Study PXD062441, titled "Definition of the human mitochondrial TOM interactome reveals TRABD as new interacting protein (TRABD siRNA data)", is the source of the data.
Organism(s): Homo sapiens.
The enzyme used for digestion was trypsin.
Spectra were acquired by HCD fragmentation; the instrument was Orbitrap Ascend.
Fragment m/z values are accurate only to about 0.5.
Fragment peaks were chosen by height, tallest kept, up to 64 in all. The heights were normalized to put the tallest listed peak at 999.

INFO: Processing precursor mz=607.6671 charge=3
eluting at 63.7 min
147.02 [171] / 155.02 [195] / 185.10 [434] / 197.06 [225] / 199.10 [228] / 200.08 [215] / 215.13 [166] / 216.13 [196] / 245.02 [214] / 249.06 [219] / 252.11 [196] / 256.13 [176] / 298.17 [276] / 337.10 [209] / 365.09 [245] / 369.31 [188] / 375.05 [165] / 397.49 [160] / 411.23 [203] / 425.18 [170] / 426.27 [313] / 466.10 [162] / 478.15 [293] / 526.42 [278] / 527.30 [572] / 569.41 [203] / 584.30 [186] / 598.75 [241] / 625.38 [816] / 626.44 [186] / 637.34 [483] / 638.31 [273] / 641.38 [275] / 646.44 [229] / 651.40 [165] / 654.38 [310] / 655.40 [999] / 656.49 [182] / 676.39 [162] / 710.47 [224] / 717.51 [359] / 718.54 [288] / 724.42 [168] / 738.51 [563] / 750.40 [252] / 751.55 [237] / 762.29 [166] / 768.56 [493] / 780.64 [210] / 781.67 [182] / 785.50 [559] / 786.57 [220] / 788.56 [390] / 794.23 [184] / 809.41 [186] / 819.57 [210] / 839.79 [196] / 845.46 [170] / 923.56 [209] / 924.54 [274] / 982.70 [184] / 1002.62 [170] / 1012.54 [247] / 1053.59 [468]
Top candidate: HQVLFIADEIQTGLAR[+10.0083] [0.99]
Modified residues: a heavy SILAC label on R16 | Chemical formula: C75[13C]6H131N19[15N]4O24 | Calculated monoisotopic mass: 1819.9820 Da | Share of listed intensity explained: 42% | Backbone bonds with an ion: 11 of 15 | Source protein: Ornithine aminotransferase, mitochondrial (OAT, P04181) | Location: 256-271 | Taxon: Homo sapiens | Residues the ladder does not order: H1-F5
Marked peaks:
147.02 [171] "unassigned" / 155.02 [195] "unassigned" / 185.10 [434] "y1" / 197.06 [225] "unassigned" / 199.10 [228] "unassigned" / 200.08 [215] "unassigned" / 215.13 [166] "unassigned" / 216.13 [196] "unassigned" / 245.02 [214] "unassigned" / 249.06 [219] "unassigned" / 252.11 [196] "unassigned" / 256.13 [176] "y2" / 298.17 [276] "unassigned" / 337.10 [209] "unassigned" / 365.09 [245] "unassigned" / 369.31 [188] "y3" / 375.05 [165] "unassigned" / 397.49 [160] "unassigned" / 411.23 [203] "unassigned" / 425.18 [170] "unassigned" / 426.27 [313] "y4" / 466.10 [162] "unassigned" / 478.15 [293] "unassigned" / 526.42 [278] "unassigned" / 527.30 [572] "y5" / 569.41 [203] "unassigned" / 584.30 [186] "b10++" / 598.75 [241] "y11++" / 625.38 [816] "b5" / 626.44 [186] "b5 isotope" / 637.34 [483] "y6-H2O" / 638.31 [273] "unassigned" / 641.38 [275] "unassigned" / 646.44 [229] "unassigned" / 651.40 [165] "unassigned" / 654.38 [310] "unassigned" / 655.40 [999] "y6" / 656.49 [182] "y6 isotope" / 676.39 [162] "unassigned" / 710.47 [224] "a6" / 717.51 [359] "unassigned" / 718.54 [288] "unassigned" / 724.42 [168] "unassigned" / 738.51 [563] "b6" / 750.40 [252] "unassigned" / 751.55 [237] "unassigned" / 762.29 [166] "unassigned" / 768.56 [493] "y7" / 780.64 [210] "unassigned" / 781.67 [182] "unassigned" / 785.50 [559] "unassigned" / 786.57 [220] "unassigned" / 788.56 [390] "unassigned" / 794.23 [184] "unassigned" / 809.41 [186] "b7" / 819.57 [210] "unassigned" / 839.79 [196] "unassigned" / 845.46 [170] "unassigned" / 923.56 [209] "unassigned" / 924.54 [274] "b8" / 982.70 [184] "unassigned" / 1002.62 [170] "unassigned" / 1012.54 [247] "y9" / 1053.59 [468] "b9"